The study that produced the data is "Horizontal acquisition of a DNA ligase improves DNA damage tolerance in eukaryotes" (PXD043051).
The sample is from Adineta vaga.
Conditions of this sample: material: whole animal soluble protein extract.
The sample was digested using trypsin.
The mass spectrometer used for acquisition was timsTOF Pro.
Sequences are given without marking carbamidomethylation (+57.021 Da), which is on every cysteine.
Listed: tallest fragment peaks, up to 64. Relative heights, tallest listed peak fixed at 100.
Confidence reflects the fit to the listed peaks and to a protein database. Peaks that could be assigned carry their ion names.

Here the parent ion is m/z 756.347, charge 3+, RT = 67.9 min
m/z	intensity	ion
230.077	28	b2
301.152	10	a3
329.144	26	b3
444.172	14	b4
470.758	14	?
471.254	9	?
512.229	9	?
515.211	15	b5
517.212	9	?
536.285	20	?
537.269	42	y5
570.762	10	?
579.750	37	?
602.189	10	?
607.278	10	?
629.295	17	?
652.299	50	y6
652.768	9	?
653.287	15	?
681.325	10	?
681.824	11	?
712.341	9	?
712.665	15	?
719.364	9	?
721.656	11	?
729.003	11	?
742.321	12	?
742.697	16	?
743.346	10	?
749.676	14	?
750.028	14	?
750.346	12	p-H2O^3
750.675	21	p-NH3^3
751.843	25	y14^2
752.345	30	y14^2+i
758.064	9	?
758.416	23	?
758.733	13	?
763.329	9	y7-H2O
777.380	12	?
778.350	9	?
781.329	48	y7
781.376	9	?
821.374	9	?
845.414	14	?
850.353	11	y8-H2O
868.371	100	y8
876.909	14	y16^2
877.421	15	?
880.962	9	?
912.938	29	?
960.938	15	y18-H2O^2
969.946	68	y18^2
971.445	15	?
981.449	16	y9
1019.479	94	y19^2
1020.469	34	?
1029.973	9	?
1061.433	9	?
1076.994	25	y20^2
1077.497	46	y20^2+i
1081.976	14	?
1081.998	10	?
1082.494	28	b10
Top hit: NDVDAIHPGYGFLSEN(+0.98)GDFAK (98%)
Bond coverage: 12 of 20; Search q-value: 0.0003; Neutral mass: 2266.019 Da; Residues whose order the peaks leave open: I6-H7, P8-Y10, G11-F12, G17-K21